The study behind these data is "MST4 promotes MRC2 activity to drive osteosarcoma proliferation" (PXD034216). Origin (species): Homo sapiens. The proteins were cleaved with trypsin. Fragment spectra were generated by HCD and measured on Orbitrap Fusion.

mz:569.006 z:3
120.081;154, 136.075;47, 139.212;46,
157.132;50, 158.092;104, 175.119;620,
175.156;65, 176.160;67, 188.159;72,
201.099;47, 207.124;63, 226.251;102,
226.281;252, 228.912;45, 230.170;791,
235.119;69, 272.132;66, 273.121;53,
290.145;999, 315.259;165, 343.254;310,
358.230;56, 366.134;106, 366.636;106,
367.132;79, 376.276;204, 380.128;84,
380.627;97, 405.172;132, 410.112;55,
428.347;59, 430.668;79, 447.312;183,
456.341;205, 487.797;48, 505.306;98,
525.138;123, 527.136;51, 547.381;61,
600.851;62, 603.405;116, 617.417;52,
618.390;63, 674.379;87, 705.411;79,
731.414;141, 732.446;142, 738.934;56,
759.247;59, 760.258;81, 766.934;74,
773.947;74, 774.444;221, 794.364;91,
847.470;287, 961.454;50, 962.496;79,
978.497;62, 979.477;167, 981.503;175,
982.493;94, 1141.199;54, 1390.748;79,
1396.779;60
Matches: {"[TMT6plex]-QFLSLRPEEK[TMT6plex]": "90%"}
PTMs: a TMT 6/10/11-plex tag on the N-terminus and a TMT 6/10/11-plex tag on K10 | Molecular formula: C72[13C]8H131N17[15N]2O21 | Cleavages seen: 7 of 9 | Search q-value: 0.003 | Protein match: ATP-dependent DNA helicase Q4 (RECQL4, O94761) | Protein's organism: Homo sapiens | Measured neutral mass: 1703.996 Da | Residues the ladder does not order: L5-R6, P7-E8
Peak annotations: 230.170 [tag ion]; 376.276 [y1]; 120.081 [imm. F]; 731.414 [y4]; 505.306 [b2]; 705.411 [b4]; 618.390 [b3]; 600.851 [b8++]; 358.230 [b1]; 487.797 [b6++]